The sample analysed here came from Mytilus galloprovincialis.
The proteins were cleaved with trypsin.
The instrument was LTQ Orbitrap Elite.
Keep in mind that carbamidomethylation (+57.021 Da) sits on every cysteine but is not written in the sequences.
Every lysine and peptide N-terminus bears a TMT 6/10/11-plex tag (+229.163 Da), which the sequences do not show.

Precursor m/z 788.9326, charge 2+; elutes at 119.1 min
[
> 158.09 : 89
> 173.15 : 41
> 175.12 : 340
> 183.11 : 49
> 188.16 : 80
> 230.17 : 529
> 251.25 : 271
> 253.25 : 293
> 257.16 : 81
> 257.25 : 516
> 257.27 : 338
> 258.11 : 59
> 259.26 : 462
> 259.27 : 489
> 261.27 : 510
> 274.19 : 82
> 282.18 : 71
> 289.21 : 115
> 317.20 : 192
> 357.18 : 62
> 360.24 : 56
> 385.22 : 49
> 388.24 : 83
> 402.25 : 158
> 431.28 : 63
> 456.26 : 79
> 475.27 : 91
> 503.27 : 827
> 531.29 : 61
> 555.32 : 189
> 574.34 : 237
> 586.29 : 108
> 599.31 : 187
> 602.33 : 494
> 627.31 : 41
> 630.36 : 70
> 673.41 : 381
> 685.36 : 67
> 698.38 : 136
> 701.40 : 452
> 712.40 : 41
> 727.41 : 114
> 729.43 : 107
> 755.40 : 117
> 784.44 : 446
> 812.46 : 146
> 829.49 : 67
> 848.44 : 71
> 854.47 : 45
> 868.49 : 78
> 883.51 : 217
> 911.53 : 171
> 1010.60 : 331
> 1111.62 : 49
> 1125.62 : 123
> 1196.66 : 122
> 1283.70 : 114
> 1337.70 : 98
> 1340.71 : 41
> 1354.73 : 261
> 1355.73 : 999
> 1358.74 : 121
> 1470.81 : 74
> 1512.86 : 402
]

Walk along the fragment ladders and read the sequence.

In neutral form, the 2+ precursor at m/z 788.9326 has a mass of 1575.851 Da.

y series, read from the C-terminus, starting from water plus a proton (19.018):
y1 175.12: +156.10 = R
y2 274.19: +99.07 = V
y3 402.25: +128.06 = Q
y4 531.29: +129.04 = E
y5 630.36: +99.07 = V
y6 729.43: +99.07 = V
How far from the last y ion to MH+? 847.43 = a gap, left open

Starting from a proton (1.007), the b series reads from the N-terminus:
b1 317.20: +316.19 = S with the terminal +229.16
b2 388.24: +71.04 = A
b3 503.27: +115.03 = D
b4 602.33: +99.06 = V
b5 701.40: +99.07 = V
b6 848.44: +147.04 = M(+15.99)

matched_peptide = SADVVM(+15.99)VVEQVR; calculated_mass = 1575.849 Da.

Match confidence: 99%
Fragment annotation: b3+ 503.27 | intact tag 230.17 | b4+ 602.33 | b5+ 701.40 | b6-CH4SO+ 784.44 | a5+ 673.41 | y1+ 175.12 | y9-CH4SO+ 1010.60 | a4+ 574.34 | b7-CH4SO+ 883.51 | b1+ 317.20 | y8-CH4SO+ 911.53 | y3+ 402.25 | y7-CH4SO+ 812.46 | y10-CH4SO+ 1125.62 | y11-CH4SO+ 1196.66 | a1+ 289.21 | y6+ 729.43 | a3+ 475.27 | y1-NH3+ 158.09 | b2+ 388.24 | y2+ 274.19 | y2-NH3+ 257.16 | b6+ 848.44 | y5+ 630.36 | internal-VEQ 357.18 | y4+ 531.29 | a2+ 360.24 | b9-CH4SO+ 1111.62 | y3-NH3+ 385.22 | y6-NH3+ 712.40